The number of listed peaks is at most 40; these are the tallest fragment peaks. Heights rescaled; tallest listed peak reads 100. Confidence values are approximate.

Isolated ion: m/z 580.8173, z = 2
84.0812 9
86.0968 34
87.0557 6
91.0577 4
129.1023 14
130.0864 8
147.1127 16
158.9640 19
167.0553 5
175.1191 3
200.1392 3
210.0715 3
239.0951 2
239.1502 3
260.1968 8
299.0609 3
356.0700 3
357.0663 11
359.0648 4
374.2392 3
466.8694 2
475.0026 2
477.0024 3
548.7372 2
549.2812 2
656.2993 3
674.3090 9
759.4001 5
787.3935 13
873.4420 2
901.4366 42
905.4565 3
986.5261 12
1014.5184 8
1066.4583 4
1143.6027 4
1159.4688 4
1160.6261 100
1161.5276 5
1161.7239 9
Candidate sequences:
1) VRDESSINIK | 0.99
PTMs: none
Chemical formula: C48H85N15O18
Monoisotopic mass: 1159.6197 Da
Precursor mass error: +0.3 ppm
Explained intensity: 75%
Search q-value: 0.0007
Protein match: Glycosyl transferase (NCAV_0347, A0A2K5APG3)
Residues: 531-540
Order taken from the database: V1-R2, D3-S6
Annotated peaks:
m/z 147.1127: y(1)+ +K
m/z 260.1968: y(2)+ +I
m/z 374.2392: y(3)+ +N
m/z 905.4565: y(8)+
m/z 674.3090: b(6)+
m/z 787.3935: b(7)+ +I
m/z 901.4366: b(8)+ +N
m/z 1014.5184: b(9)+ +I
m/z 129.1023: y(1)-H2O+
m/z 130.0864: y(1)-NH3+
m/z 239.1502: b(2)-NH3+
m/z 656.2993: b(6)-H2O+
m/z 759.4001: a(7)+
m/z 873.4420: a(8)+
m/z 986.5261: a(9)+
m/z 1160.6261: precursor+
m/z 84.0812: imm(K-NH3)
m/z 86.0968: imm(L/I)
m/z 87.0557: imm(N)

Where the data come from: Species of origin: Candidatus Nitrosocaldus cavascurensis. The study investigates the subunit composition of the archaeal ammonia monooxygenase (AMO) complex using blue-native PAGE complexome profiling of membrane protein complexes. This dataset covers the thermophilic ammonia-oxidizing archaeon Nitrosocaldus cavascurensis, grown as a bioreactor batch culture; selected gel bands from one membrane preparation were analysed by mass spectrometry. Sample conditions: material: cell membrane fraction; medium: freshwater medium with 1 mM ammonium chloride and 1 mM pyruvate; setting: bioreactor batch culture at 68 °C, pH 7.0; extract: n-dodecyl-beta-D-maltoside solubilized membrane proteins, blue-native PAGE gel bands. The protein sample was treated with trypsin for digestion. Spectrometer: Q Exactive HF. Peaks come from MaxQuant's processed lists, in which most multiply charged fragments are given as 1+.